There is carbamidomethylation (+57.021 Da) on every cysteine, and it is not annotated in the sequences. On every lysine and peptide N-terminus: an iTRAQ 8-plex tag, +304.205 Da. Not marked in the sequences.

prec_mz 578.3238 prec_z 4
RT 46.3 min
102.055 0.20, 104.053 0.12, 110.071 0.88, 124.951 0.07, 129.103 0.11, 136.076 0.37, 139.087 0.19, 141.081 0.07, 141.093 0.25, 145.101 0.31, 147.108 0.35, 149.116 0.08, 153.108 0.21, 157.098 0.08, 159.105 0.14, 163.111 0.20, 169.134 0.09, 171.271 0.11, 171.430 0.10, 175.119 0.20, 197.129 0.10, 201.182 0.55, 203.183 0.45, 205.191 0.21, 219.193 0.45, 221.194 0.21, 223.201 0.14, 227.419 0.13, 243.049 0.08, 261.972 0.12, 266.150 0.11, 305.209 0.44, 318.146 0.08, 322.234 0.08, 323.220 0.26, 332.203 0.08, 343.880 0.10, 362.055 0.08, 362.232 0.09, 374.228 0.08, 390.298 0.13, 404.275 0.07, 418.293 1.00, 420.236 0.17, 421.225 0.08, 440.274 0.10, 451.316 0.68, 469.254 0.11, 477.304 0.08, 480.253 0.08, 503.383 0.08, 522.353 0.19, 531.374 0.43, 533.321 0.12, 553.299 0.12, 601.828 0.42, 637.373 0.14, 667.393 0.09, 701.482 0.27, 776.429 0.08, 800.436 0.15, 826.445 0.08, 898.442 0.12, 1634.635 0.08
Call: LILGLM(ox)M(ox)PPAHYDAK
Reliability: very high, 99%
PTMs: oxidation on M6 and oxidation on M7; Elemental formula: C91[13C]14H172N24[15N]2O27S2; Calculated monoisotopic mass: 2309.2737 Da; Matched intensity: 45%; Cleavages seen: 10 of 14; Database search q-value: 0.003; Residues the ladder does not order: L3-G4, L5-M7, P9-A10
Peak assignments:
102.055 0.20 n/a, 104.053 0.12 M immonium, 110.071 0.88 H immonium, 124.951 0.07 n/a, 129.103 0.11 n/a, 136.076 0.37 Y immonium, 139.087 0.19 n/a, 141.081 0.07 n/a, 141.093 0.25 n/a, 145.101 0.31 n/a, 147.108 0.35 n/a, 149.116 0.08 n/a, 153.108 0.21 n/a, 157.098 0.08 n/a, 159.105 0.14 n/a, 163.111 0.20 n/a, 169.134 0.09 n/a, 171.271 0.11 n/a, 171.430 0.10 n/a, 175.119 0.20 n/a, 197.129 0.10 n/a, 201.182 0.55 n/a, 203.183 0.45 n/a, 205.191 0.21 n/a, 219.193 0.45 n/a, 221.194 0.21 n/a, 223.201 0.14 n/a, 227.419 0.13 n/a, 243.049 0.08 n/a, 261.972 0.12 n/a, 266.150 0.11 internal PPA, 305.209 0.44 intact tag, 318.146 0.08 internal GLM(ox), 322.234 0.08 n/a, 323.220 0.26 n/a, 332.203 0.08 n/a, 343.880 0.10 n/a, 362.055 0.08 n/a, 362.232 0.09 n/a, 374.228 0.08 n/a, 390.298 0.13 a1, 404.275 0.07 n/a, 418.293 1.00 b1, 420.236 0.17 n/a, 421.225 0.08 n/a, 440.274 0.10 n/a, 451.316 0.68 y1, 469.254 0.11 y5^2+, 477.304 0.08 n/a, 480.253 0.08 n/a, 503.383 0.08 a2, 522.353 0.19 y2, 531.374 0.43 b2, 533.321 0.12 n/a, 553.299 0.12 y7^2+, 601.828 0.42 y8^2+, 637.373 0.14 y3, 667.393 0.09 n/a, 701.482 0.27 b4, 776.429 0.08 n/a, 800.436 0.15 y4, 826.445 0.08 n/a, 898.442 0.12 n/a, 1634.635 0.08 n/a

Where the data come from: Taxonomy: Capra hircus. Experimental condition: strain: Anhui white goat; material: ovary; itraq mix: prepubertal and pubertal ovaries. Peptides were produced with trypsin as the protease. Spectra were acquired on Q Exactive HF.